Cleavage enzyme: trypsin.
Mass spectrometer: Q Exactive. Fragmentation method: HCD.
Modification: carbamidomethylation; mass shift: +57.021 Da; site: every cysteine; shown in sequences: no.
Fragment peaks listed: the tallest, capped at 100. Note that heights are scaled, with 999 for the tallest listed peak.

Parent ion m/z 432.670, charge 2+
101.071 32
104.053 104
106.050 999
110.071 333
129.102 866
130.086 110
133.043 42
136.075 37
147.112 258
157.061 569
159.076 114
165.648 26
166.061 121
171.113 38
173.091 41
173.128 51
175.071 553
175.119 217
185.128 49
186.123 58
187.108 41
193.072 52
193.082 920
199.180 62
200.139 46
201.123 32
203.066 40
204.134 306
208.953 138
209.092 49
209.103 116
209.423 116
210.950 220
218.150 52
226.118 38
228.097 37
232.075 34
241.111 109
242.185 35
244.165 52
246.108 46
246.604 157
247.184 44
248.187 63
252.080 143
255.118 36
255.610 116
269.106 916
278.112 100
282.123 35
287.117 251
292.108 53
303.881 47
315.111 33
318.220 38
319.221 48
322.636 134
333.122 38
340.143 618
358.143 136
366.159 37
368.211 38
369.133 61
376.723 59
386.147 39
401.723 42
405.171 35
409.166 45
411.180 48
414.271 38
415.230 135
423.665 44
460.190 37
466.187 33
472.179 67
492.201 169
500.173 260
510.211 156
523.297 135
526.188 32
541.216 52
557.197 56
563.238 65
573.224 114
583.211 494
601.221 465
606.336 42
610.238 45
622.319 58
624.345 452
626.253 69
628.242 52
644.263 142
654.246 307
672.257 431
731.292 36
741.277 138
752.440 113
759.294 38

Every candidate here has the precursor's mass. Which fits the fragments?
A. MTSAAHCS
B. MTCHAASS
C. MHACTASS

MHACTASS, choice C. b and y ions with a match: 2 for A, 5 for B and 8 for C.

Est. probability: 0.99
Labelled peaks:
| m/z | ion |
|---|---|
| 104.053 | immonium M |
| 106.050 | y1 |
| 110.071 | immonium H |
| 133.043 | immonium C(cam) |
| 159.076 | AS internal |
| 173.091 | TA internal |
| 175.071 | y2-H2O |
| 193.082 | y2 |
| 209.103 | HA internal |
| 232.075 | AC internal |
| 241.111 | a2 |
| 246.108 | y3-H2O |
| 269.106 | b2 |
| 292.108 | b5-H2O^2 |
| 315.111 | ACT-H2O internal |
| 333.122 | ACT internal |
| 340.143 | b3 |
| 358.143 | y7-H2O^2 |
| 369.133 | HAC internal |
| 423.665 | prec-H2O^2 |
| 472.179 | a4 |
| 500.173 | b4 |
| 573.224 | a5 |
| 583.211 | b5-H2O |
| 601.221 | b5 |
| 644.263 | a6 |
| 654.246 | b6-H2O |
| 672.257 | b6 |
| 731.292 | a7 |
| 741.277 | b7-H2O |
| 759.294 | b7 |